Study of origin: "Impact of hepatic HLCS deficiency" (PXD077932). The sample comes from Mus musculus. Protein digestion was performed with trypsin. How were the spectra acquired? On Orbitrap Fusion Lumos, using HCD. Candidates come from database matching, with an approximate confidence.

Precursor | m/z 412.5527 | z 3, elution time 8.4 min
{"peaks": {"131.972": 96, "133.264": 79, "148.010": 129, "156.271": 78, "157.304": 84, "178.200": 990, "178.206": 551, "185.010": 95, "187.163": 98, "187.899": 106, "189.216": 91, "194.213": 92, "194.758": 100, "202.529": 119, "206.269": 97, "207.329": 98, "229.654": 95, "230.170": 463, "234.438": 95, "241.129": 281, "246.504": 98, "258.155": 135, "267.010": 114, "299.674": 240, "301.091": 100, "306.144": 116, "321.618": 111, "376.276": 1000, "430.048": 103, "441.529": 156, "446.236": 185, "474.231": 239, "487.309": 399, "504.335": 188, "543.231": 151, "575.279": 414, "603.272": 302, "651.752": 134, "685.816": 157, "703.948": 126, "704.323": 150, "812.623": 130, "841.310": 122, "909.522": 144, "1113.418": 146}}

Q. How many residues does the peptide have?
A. Its length is 8 residues.

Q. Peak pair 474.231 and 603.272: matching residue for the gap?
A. Between the peaks lies a gap of 129.041, matching glutamate (E), for which the residue mass is 129.043.

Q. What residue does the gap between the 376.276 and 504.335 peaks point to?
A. The step is 128.059; glutamine (Q) has residue mass 128.059 and matches it.

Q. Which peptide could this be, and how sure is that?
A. TRESEEQK(tmt) - very high

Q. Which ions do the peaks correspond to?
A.
cleaved tag	230.170
b2-17	241.129
b2	258.155
y1	376.276
a4	446.236
b4	474.231
y2-17	487.309
y2	504.335
a5	575.279
b5	603.272

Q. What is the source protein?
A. Glutamate dehydrogenase 1, mitochondrial (Glud1, P26443), residues 91 to 98.

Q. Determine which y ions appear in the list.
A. y1 and y2.

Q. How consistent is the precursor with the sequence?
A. The computed m/z is 412.5525; the error is therefore +0.5 ppm.